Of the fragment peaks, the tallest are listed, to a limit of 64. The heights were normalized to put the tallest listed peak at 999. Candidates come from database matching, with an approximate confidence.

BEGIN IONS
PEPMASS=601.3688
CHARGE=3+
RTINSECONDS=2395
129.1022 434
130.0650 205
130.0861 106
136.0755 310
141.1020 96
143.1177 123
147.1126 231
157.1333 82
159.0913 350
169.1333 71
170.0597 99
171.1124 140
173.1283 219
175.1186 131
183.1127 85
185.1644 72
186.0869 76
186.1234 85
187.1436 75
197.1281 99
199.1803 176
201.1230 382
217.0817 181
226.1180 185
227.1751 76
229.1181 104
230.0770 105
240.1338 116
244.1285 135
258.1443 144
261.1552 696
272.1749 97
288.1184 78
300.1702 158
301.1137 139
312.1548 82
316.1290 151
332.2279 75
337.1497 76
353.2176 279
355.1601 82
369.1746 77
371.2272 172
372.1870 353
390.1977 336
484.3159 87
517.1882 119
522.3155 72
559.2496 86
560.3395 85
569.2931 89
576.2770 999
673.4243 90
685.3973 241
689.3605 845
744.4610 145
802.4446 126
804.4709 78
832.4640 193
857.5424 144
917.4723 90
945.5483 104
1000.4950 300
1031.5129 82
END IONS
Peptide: RLTLSNFLLAIVEGKK - 90%
PTMs: none; Calculated monoisotopic mass: 1801.0826 Da; Precursor error: +1.1 ppm; Intensity explained: 17%; Bond coverage: 9 of 15; Protein: DAK2 domain protein (COPRO5265_0277, B5Y797); Location: 105-120; Precursor neutral mass: 1801.085 Da
Fragment assignments: 147.1126 [y1] | 332.2279 [y3] | 560.3395 [y5] | 673.4243 [y6] | 744.4610 [y7] | 857.5424 [y8] | 186.1234 [b3 2+] | 685.3973 [b6] | 832.4640 [b7] | 945.5483 [b8] | 129.1022 [y1-H2O] | 130.0861 [y1-NH3] | 804.4709 [a7]
Likely also present: LGISLSEANDIIWENK/3 at m/z 601.31, with 171.1124 [b2] | 261.1552 [y2] | 371.2272 [b4] | 390.1977 [y3] | 576.2770 [y4] | 689.3605 [y5] | 802.4446 [y6] | 917.4723 [y7] | 1000.4950 [b10] | 1031.5129 [y8]

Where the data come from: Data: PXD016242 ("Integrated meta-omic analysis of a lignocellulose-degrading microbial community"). Sample details: organism: SEM1b microbial consortium (Ruminiclostridium thermocellum, Coprothermobacter proteolyticus, Methanothermobacter thermautotrophicus and others); material: cells from culture; medium: spruce cellulose medium; time: 18 h. The protease here was trypsin. Acquisition: HCD on Q Exactive.